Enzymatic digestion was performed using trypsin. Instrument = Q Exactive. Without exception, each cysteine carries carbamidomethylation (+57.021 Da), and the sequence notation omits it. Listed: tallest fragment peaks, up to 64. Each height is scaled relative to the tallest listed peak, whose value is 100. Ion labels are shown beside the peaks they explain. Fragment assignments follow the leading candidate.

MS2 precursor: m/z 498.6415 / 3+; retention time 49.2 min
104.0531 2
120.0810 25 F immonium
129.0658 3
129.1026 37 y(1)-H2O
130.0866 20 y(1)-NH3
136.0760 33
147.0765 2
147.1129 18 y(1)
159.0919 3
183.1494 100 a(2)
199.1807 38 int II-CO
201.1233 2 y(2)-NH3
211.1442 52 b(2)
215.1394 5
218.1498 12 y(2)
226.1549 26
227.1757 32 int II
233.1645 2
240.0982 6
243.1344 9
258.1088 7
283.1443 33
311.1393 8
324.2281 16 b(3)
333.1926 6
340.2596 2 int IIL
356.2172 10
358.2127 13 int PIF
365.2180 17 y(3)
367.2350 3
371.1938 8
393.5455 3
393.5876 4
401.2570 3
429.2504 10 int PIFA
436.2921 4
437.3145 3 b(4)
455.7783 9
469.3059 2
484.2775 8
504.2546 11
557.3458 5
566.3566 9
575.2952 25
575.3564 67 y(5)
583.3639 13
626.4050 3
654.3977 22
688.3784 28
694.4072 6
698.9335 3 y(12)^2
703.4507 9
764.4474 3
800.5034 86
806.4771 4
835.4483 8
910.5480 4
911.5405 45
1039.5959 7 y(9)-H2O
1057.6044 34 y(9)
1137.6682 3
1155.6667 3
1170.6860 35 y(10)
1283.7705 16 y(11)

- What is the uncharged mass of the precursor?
  1492.903 Da [(m/z − 1.00728) × 3].

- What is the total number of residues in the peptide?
  Residues: 13.

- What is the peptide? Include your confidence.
  #1 PIILKQPEPIFAK: confident